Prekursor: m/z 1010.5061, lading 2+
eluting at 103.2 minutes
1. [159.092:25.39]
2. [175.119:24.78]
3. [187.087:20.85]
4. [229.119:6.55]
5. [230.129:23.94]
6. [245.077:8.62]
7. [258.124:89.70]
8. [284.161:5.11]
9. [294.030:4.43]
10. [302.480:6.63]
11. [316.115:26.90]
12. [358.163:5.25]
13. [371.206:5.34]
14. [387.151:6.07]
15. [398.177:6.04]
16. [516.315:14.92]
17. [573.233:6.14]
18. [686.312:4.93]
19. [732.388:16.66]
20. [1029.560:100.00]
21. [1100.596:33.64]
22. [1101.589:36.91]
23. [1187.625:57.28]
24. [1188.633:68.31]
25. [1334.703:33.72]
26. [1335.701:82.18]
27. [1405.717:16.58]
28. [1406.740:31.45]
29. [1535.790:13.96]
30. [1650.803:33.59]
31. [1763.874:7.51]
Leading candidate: AWIDEAFSAPTVSEIVER
ID confidence: 0.99
Next best: none
Modified residues: none
Calculated monoisotopic mass: 2018.9949 Da
Precursor neutral mass: 2018.998 Da
Residues the ladder does not order: A1-W2, D4-E5, P10-V12, S13-E14, I15-E17
Marked peaks: imm W = 159.09, y(1) = 175.12, int. ID = 229.12, a(2) = 230.13, int. DE = 245.08, b(2) = 258.12, int. DEA = 316.12, int. IDE = 358.16, b(3) = 371.21, y(4) = 516.32, b(6) = 686.31, y(6) = 732.39, y(9) = 1029.56, y(10) = 1100.60, y(10)+i = 1101.59, y(11) = 1187.63, y(11)+i = 1188.63, y(12) = 1334.70, y(13) = 1405.72

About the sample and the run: The sample was obtained from Microbacterium sp. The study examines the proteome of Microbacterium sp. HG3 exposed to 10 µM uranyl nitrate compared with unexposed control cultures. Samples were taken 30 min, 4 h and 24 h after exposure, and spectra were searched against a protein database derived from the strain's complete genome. Recorded for this sample: strain: HG3. The proteins underwent trypsin digestion. What were the spectra measured on? Q Exactive HF.